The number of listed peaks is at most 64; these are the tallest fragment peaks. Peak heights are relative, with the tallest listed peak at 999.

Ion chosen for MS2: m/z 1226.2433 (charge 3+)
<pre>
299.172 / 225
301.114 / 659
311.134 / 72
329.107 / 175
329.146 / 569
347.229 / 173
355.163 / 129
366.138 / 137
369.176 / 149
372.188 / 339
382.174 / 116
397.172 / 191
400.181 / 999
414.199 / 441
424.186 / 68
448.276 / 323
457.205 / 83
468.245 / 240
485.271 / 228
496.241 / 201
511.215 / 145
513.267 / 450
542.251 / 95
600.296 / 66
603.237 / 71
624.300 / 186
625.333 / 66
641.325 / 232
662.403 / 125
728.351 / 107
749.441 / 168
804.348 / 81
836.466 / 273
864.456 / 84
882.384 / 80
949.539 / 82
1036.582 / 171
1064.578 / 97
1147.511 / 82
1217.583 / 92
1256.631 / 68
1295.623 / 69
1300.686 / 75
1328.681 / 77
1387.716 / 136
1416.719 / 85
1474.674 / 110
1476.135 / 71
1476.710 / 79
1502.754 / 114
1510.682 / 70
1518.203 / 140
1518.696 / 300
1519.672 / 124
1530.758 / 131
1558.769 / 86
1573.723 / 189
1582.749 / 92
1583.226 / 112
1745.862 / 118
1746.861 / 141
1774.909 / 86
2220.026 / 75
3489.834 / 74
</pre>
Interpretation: VDNALQSGNSQESVTEQDSK(cam)DSTYSLSSTLTLSK
Assignment confidence: 0.65
Runners-up: other, probability 0.35
Measured neutral mass: 3675.708 Da
Peak assignments:
347.23 y_3+
448.28 y_4+
662.40 y_6+
749.44 y_7+
836.47 y_8+
949.54 y_9+
1036.58 y_10+
1300.69 y_12+
1387.72 y_13+
1502.75 y_14+
1774.91 y_16+
1217.58 y_22++
1518.70 y_28++
1582.75 y_29++
329.15 b_3+
400.18 b_4+
513.27 b_5+
641.33 b_6+
728.35 b_7+
1573.72 y_29-H2O++
311.13 b_3-H2O+
382.17 b_4-H2O+
496.24 b_5-NH3+
624.30 b_6-NH3+
882.38 b_9-NH3+
372.19 a_4+
485.27 a_5+
299.17 int. NAL
301.11 int. DNA
414.20 int. DNAL

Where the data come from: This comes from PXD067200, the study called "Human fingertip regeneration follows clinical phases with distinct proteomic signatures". Sample species: Homo sapiens. Recorded for this sample: material: wound fluid; clinical group: fingertip amputation wound; treatment: silicone finger cap. enzyme=trypsin. The instrument used was Q Exactive HF.